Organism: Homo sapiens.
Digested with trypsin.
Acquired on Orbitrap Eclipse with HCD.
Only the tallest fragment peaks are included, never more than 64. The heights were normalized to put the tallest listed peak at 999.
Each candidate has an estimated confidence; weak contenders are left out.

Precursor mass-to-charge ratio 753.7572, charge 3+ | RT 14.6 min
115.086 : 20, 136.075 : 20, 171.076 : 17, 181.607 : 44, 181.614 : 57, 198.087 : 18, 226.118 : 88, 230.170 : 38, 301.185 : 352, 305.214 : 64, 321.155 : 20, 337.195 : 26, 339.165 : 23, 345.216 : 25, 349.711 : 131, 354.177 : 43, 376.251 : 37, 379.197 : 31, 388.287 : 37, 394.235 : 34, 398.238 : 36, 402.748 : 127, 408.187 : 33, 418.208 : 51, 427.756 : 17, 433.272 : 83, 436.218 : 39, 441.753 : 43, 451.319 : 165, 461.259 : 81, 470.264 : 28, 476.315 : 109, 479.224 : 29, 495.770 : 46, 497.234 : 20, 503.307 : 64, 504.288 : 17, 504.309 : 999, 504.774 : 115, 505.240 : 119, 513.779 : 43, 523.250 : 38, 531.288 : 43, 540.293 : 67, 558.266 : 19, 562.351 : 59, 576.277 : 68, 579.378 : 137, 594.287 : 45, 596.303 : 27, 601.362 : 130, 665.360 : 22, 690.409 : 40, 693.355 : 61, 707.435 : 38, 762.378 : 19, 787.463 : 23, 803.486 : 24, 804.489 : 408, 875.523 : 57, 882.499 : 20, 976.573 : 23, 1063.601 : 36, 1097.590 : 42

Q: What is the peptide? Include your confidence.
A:
* (tmtpro)-AGAPPPSGSAVSTAPQQK(tmtpro) [high]

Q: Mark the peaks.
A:
226.118: internal PQ
305.214: tag ion
339.165: internal PPSG
354.177: internal PQQ
376.251: b1
379.197: internal PPPS
394.235: y4-NH3(2+)
402.748: y4(2+)
433.272: b2
436.218: internal PPPSG
451.319: y1
476.315: a3
497.234: internal PPSGSA
504.309: b3
523.250: internal PPPSGS
562.351: y2-NH3
579.378: y2
601.362: b4
690.409: y3-NH3
707.435: y3
787.463: y4-NH3
804.489: y4
875.523: y5
882.499: b7
976.573: y6
1063.601: y7
1097.590: b10

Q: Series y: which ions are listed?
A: y1, y2, y3, y4, y5, y6 and y7.

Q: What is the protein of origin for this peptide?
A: SRSF protein kinase 2 (SRPK2, P78362), residues 242 to 259.

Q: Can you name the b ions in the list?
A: b1, b2, b3, b4, b7 and b10.